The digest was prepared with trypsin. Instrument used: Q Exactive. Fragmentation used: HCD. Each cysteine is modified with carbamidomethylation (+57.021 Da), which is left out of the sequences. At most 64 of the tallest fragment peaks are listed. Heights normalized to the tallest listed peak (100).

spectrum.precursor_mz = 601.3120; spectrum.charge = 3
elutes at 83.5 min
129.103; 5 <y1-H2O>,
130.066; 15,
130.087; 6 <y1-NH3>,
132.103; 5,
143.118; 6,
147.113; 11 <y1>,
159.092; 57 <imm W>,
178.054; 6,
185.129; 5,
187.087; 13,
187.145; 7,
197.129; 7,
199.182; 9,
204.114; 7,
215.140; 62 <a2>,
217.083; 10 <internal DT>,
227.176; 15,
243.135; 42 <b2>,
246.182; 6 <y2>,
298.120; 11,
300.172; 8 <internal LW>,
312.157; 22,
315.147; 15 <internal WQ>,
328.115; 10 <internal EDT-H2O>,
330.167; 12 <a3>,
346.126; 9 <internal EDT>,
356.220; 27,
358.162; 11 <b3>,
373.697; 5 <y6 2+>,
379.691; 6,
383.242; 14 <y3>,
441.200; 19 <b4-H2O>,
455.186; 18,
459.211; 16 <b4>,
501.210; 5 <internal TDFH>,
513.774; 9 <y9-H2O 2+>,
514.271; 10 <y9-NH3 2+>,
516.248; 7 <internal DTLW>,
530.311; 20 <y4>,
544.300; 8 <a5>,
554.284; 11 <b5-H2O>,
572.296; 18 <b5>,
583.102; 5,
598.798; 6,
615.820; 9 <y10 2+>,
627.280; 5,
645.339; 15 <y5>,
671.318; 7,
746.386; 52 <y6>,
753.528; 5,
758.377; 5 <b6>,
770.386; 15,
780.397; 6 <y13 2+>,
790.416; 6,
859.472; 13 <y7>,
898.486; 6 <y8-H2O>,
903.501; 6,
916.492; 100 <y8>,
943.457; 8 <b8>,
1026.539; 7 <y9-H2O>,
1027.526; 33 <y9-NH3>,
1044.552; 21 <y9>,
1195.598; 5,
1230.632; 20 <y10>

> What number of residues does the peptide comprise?
It has 15 residues.

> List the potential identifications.
1. LEDTLWQGLTDFHVK	99%

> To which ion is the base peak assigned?
The peak at m/z 916.492 is assigned to y8, which represents the last 8 residues (GLTDFHVK), charge 1+.

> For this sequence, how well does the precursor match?
Calculated m/z: 601.3088; error: +5.3 ppm.

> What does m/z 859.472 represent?
m/z 859.472 is due to y7, that is, the last 7 residues (LTDFHVK), charge 1+.